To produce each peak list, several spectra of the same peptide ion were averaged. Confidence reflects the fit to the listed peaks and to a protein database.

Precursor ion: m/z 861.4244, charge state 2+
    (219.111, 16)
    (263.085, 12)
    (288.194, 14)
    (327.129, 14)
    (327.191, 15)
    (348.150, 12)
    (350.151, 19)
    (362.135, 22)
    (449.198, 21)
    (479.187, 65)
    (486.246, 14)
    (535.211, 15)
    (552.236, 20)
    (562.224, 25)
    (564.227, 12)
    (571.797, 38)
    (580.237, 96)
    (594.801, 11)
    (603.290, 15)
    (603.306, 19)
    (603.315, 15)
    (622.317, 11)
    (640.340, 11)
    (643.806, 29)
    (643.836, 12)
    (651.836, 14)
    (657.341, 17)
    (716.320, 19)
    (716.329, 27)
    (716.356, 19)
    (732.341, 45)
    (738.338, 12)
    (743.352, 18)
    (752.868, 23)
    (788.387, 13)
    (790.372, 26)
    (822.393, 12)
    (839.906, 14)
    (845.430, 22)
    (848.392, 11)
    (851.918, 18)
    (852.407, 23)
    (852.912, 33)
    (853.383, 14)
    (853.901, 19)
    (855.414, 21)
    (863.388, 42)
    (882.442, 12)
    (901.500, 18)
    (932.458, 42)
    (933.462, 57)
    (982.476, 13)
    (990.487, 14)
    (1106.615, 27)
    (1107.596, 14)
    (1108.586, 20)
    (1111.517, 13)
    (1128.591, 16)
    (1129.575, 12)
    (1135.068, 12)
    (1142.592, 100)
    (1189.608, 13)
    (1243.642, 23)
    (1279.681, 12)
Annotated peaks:
m/z 288.194: y2 +IR
m/z 603.306: y5 +AED
m/z 732.341: y6 +E
m/z 845.430: y7 +L
m/z 932.458: y8 +S
m/z 1142.592: y10 +PI
m/z 571.797: y10²⁺
m/z 1243.642: y11 +T
m/z 622.317: y11²⁺
m/z 219.111: b2 +FA
m/z 350.151: b3 +M
m/z 479.187: b4 +E
m/z 580.237: b5 +T
m/z 790.372: b7 +PI
m/z 990.487: b9 +SL
m/z 743.352: y13-H2O²⁺
m/z 562.224: b5-H2O
m/z 552.236: a5
m/z 852.407: prec-H2O²⁺
m/z 852.912: prec-NH3²⁺
m/z 362.135: MET internal
Suggested sequence: FAMETPISLEAEDIR, firm, 99%
Elemental formula: C75H120N18O26S
Intensity explained: 48%
Cleavages seen: 9 of 14
Order taken from the database: F1-A2, P6-I7, A11-D13, I14-R15

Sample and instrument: The analysed material came from Zea mays. Spectra were acquired by CID fragmentation.